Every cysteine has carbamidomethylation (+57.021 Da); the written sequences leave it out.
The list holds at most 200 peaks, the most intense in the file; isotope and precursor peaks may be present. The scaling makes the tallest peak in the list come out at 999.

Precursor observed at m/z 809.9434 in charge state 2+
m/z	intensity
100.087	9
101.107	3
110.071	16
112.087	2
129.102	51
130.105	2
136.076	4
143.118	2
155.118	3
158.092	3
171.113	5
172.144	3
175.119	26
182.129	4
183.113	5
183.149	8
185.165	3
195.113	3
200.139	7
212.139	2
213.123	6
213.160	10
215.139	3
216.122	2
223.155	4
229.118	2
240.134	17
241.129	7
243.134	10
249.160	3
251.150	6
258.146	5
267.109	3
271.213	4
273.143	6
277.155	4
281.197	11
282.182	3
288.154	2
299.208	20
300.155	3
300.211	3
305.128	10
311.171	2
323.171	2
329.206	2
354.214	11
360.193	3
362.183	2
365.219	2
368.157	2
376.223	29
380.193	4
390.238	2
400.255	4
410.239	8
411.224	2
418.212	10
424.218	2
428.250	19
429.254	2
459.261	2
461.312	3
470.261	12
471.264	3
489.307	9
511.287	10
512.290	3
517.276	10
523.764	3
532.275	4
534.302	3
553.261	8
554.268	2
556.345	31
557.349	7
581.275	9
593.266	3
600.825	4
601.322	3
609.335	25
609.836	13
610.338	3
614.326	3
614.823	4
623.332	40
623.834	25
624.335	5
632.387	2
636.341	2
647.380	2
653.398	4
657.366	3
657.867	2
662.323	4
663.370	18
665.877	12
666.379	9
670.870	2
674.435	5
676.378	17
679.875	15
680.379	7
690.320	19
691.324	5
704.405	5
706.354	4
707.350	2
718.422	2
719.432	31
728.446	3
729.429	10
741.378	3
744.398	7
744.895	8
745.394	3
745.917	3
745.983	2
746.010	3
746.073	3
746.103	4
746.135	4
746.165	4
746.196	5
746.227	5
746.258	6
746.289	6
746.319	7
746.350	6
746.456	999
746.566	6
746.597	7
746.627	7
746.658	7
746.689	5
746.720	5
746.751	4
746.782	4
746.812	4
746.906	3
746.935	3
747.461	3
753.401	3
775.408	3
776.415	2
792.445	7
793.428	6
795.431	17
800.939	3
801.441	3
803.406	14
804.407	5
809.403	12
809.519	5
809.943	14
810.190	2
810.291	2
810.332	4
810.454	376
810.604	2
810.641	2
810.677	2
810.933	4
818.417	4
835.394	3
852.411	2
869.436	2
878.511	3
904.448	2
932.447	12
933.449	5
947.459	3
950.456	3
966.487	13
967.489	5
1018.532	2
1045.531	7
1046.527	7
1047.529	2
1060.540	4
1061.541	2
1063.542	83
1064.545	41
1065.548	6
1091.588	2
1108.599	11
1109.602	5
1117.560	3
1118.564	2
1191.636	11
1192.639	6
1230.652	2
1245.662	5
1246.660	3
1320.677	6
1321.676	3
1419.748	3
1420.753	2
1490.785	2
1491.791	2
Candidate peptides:
* KAVEKPPQTEHIEL [90%]
Modifications: none
Calculated mass: 1617.8726 Da
Mass error: -0.2 ppm
Matched intensity: 20%
Bonds covered: 12 of 13
Neutral mass: 1617.872 Da
Residues the ladder does not order: T9-E10
Peak annotations: 101.107 [a1], 110.071 [Imm-H], 172.144 [a2], 182.129 [b2-H2O], 183.113 [b2-NH3], 200.139 [b2], 243.134 [y2-H2O], 271.213 [a3], 281.197 [b3-H2O], 282.182 [b3-NH3], 299.208 [b3], 300.211 [b3 iso1], 400.255 [a4], 410.239 [b4-H2O], 411.224 [b4-NH3], 428.250 [b4], 429.254 [b4 iso1], 511.287 [y4], 512.290 [y4 iso1], 523.764 [y9-NH3 2+], 532.275 [y9 2+], 556.345 [b5], 557.349 [b5 iso1], 614.326 [b11-H2O 2+], 614.823 [b11-NH3 2+], 623.332 [b11 2+], 623.834 [b11 2+ iso1], 624.335 [b11 2+ iso2], 653.398 [b6], 670.870 [b12-H2O 2+], 679.875 [b12 2+], 680.379 [b12 2+ iso1], 741.378 [y6], 744.398 [b13 2+], 744.895 [b13 2+ iso1], 745.394 [b13 2+ iso2], 800.939 [prec-H2O 2+], 801.441 [prec-H2O 2+ iso1], 809.943 [prec 2+], 852.411 [y7-NH3], 869.436 [y7], 878.511 [b8], 966.487 [y8], 967.489 [y8 iso1], 1045.531 [y9-H2O], 1046.527 [y9-H2O iso1], 1047.529 [y9-H2O iso2], 1063.542 [y9], 1064.545 [y9 iso1], 1065.548 [y9 iso2], 1108.599 [b10], 1109.602 [b10 iso1], 1191.636 [y10], 1192.639 [y10 iso1], 1245.662 [b11], 1246.660 [b11 iso1], 1320.677 [y11], 1321.676 [y11 iso1], 1419.748 [y12], 1420.753 [y12 iso1], 1490.785 [y13], 1491.791 [y13 iso1]

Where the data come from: Taxon: Homo sapiens. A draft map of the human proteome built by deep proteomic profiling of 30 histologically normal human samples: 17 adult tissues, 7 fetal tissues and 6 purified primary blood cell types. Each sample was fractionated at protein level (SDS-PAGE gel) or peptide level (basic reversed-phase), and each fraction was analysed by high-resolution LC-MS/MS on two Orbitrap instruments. Sample conditions: clinical group: histologically normal; time: adult; material: liver; extract: SDS-PAGE gel protein fractionation; method: gel fractionation, LTQ Orbitrap Velos; fraction: 12. Fragmentation technique: HCD.